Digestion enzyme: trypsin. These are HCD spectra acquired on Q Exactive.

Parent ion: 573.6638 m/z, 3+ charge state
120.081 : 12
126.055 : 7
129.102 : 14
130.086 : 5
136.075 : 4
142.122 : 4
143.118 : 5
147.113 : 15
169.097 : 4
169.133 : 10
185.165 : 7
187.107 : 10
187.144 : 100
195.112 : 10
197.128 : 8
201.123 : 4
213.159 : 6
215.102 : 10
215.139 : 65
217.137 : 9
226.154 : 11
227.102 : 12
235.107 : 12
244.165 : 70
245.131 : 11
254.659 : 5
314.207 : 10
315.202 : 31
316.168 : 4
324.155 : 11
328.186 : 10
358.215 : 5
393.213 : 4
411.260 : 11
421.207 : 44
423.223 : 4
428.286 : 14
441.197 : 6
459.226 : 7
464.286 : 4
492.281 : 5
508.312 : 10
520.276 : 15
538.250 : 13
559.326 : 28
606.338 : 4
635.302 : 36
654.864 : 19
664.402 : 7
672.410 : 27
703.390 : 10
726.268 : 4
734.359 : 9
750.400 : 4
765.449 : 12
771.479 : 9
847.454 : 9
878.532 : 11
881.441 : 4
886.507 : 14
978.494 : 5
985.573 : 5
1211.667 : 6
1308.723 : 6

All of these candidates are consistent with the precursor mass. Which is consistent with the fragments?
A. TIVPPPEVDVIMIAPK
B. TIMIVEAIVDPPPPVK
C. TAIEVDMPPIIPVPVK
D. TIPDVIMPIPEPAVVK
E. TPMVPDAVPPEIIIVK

It is A, TIVPPPEVDVIMIAPK. Match counts for b and y ions: 18 for A, 2 for B, 1 for C, 2 for D and 1 for E.

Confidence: confident
Fragment annotation: 129.102: y1-H2O; 130.086: y1-NH3; 147.113: y1; 169.097: int AP; 185.165: int IV-CO; 187.107: int VD-CO; 187.144: a2; 195.112: int PP; 197.128: b2-H2O; 213.159: int IV; 215.102: int VD; 215.139: b2; 217.137: int IM-CO; 226.154: y2-H2O; 227.102: int PE; 244.165: y2; 245.131: int IM; 314.207: b3; 315.202: y3; 316.168: int MIA; 324.155: int PPE; 328.186: int DVI; 358.215: int IMI; 411.260: b4; 421.207: int PPPE; 423.223: int PPEV; 428.286: y4; 441.197: int PEVD; 459.226: int DVIM; 508.312: b5; 520.276: int PPPEV; 538.250: int PPEVD; 559.326: y5; 606.338: y11^2+; 635.302: int PPPEVD; 654.864: y12^2+; 672.410: y6; 703.390: y13^2+; 771.479: y7; 886.507: y8; 985.573: y9; 1211.667: y11; 1308.723: y12